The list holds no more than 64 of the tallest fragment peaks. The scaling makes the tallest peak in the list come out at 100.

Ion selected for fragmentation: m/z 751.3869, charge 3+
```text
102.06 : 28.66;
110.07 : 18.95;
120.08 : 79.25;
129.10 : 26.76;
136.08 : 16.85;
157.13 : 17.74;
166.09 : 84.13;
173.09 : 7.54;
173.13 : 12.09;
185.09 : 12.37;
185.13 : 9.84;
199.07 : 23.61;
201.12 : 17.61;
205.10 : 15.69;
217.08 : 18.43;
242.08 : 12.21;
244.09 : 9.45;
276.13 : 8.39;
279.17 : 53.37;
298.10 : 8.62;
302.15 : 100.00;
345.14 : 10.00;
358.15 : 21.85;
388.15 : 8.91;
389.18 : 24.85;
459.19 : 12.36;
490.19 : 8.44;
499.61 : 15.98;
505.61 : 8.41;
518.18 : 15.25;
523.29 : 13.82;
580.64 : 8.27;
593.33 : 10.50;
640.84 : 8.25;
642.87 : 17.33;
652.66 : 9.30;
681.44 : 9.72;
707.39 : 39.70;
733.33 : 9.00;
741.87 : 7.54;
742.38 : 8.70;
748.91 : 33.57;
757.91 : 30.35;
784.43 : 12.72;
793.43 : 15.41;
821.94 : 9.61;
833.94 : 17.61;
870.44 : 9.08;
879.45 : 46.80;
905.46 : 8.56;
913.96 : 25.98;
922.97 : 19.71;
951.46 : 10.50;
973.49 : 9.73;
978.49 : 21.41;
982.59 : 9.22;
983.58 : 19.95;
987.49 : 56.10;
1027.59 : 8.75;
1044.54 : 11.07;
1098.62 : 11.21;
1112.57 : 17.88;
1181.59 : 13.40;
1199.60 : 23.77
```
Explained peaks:
166.09 → y1+
279.17 → y2+
201.12 → b2+
1027.59 → b10+
1098.62 → b11+
593.33 → b12++
642.87 → b13++
707.39 → b14++
757.91 → b15++
793.43 → b16++
821.94 → b17++
879.45 → b18++
922.97 → b19++
987.49 → b20++
748.91 → b15-H2O++
784.43 → b16-H2O++
913.96 → b19-H2O++
978.49 → b20-H2O++
173.13 → a2+
157.13 → internal LA-CO
173.09 → internal TA
185.13 → internal LA
199.07 → internal SE-H2O
217.08 → internal SE
244.09 → internal AGD
345.14 → internal TAGD
102.06 → imm(E)
120.08 → imm(F)
Leading candidate: VTSKKNGQLAASVETAGDSELF
Assignment confidence: 99%
Alternatives: none in contention
PTMs: none
Molecular formula: C96H158N26O36
Calculated mass: 2251.1332 Da
Bonds covered: 13 of 21
Protein match: Fascin (FSCN1, Q16658)
Location: 355-376
Organism: Homo sapiens

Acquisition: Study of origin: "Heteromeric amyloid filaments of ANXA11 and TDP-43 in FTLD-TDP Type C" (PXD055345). The specimen is from Homo sapiens. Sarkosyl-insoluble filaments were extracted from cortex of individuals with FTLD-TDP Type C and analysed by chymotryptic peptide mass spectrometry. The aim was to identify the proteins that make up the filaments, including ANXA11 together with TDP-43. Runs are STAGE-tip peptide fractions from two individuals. Enzymatic digestion was performed using chymotrypsin. Fragmentation was carried out by HCD, with Q Exactive Plus as the instrument.